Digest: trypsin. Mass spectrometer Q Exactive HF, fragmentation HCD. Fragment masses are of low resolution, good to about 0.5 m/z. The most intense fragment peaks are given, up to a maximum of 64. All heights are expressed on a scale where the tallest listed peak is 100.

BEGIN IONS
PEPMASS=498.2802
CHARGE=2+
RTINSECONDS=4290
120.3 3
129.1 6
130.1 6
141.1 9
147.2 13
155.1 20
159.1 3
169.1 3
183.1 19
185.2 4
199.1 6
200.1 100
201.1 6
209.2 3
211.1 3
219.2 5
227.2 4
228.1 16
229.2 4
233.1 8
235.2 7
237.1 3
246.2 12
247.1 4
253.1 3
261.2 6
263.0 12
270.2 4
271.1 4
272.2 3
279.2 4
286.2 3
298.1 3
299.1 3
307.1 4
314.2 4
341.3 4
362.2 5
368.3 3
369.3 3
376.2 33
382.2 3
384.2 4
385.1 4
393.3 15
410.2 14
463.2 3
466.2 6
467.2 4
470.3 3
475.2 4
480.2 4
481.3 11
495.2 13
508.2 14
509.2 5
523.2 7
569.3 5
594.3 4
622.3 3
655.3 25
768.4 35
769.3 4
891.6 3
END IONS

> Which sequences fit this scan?
- NILFDFVK	secure, 99%

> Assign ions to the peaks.
y_1-H2O (129.1), y_1 (147.2), a_2 (200.1), b_2-NH3 (211.1), b_2 (228.1), y_2 (246.2), b_3 (341.3), y_3-NH3 or y_6-H2O^2+ (376.2), y_3 (393.3), b_4-H2O (470.3), y_4 (508.2), y_4 13C (509.2), y_5 (655.3), y_6 (768.4), y_6 13C (769.3)

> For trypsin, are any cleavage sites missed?
No, none.

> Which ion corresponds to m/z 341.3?
The annotation at m/z 341.3 is b_3, which stands for the first 3 residues (NIL), charge 1+.